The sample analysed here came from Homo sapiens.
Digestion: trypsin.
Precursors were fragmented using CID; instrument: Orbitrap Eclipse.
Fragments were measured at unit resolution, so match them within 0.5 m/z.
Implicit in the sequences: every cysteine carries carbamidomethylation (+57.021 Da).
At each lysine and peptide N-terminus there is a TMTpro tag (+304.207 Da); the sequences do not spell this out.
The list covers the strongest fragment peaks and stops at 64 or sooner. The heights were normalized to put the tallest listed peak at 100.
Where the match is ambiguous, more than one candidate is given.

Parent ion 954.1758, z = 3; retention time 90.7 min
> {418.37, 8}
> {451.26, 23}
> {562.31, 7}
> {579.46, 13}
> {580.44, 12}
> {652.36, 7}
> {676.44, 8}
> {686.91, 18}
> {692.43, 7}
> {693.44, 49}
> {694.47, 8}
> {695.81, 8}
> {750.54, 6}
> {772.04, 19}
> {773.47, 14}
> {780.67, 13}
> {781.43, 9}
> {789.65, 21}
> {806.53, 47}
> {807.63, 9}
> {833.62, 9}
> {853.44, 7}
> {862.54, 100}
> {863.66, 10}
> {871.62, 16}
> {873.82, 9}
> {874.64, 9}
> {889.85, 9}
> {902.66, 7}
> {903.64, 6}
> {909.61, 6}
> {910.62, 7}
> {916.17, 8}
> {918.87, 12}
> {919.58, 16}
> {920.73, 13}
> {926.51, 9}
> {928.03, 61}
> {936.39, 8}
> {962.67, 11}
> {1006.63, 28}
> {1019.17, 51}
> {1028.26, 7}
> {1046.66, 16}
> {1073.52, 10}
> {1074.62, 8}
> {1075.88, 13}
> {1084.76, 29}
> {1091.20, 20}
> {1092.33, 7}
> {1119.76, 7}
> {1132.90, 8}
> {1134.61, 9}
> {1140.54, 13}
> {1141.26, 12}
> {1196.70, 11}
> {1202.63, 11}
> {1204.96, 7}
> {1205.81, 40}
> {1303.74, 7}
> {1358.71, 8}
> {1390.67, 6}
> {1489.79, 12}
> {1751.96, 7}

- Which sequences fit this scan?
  {"LYESEFETSSTYISILNQK": 0.99}

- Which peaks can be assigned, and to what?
  418.37 (b(1)); 451.26 (y(1)); 562.31 (y(2)-17); 579.46 (y(2)); 652.36 (b(8)(2+)); 676.44 (y(3)-17); 686.91 (b(9)-18(2+)); 693.44 (y(3)); 694.47 (y(3) isotope); 695.81 (b(9)(2+)); 806.53 (y(4)); 807.63 (y(4) isotope); 862.54 (b(12)-18(2+)); 871.62 (b(12)(2+)); 902.66 (y(5)-17); 918.87 (b(13)-18(2+)); 919.58 (y(5)); 926.51 (b(5)); 928.03 (b(13)(2+)); 962.67 (b(14)-18(2+)); 1006.63 (y(6)); 1019.17 (b(15)-18(2+)); 1028.26 (b(15)(2+)); 1073.52 (b(6)); 1074.62 (b(6) isotope); 1075.88 (y(16)(2+) or b(16)-18(2+)); 1084.76 (b(16)(2+)); 1119.76 (y(7)); 1140.54 (y(17)(2+)); 1196.70 (b(18)-18(2+)); 1202.63 (b(7)); 1205.81 (b(18)(2+)); 1303.74 (b(8)); 1390.67 (b(9))

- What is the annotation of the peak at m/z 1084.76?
  Ion b(16)(2+) is the peak at m/z 1084.76: the first 16 residues (LYESEFETSSTYISIL), charge 2+.